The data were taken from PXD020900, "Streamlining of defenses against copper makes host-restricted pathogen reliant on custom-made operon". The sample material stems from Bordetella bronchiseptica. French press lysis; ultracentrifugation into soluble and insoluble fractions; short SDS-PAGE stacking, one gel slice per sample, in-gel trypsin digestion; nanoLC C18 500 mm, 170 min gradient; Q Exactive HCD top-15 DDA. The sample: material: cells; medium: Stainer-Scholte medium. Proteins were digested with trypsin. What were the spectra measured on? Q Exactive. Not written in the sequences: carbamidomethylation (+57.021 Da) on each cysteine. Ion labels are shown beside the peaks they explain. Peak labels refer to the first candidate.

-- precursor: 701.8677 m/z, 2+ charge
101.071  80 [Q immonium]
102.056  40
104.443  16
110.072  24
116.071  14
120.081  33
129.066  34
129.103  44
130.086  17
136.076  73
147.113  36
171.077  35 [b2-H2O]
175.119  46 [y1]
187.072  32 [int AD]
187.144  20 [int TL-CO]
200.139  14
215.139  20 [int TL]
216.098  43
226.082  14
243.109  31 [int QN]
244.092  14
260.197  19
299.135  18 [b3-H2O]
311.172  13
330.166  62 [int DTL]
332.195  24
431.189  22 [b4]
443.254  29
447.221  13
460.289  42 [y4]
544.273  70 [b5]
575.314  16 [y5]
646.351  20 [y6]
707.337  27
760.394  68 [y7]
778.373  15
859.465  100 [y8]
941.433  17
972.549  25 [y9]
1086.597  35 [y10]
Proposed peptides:
  STQNIVNADTLAR [99%]
PTMs: none | Chemical formula: C57H99N19O22 | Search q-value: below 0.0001 | Protein: 2-oxoglutarate reductase (serA, A0ABR4RI45) | Location: 207-219 | Taxon: Bordetella bronchiseptica | Order taken from the database: S1-Q3, T10-A12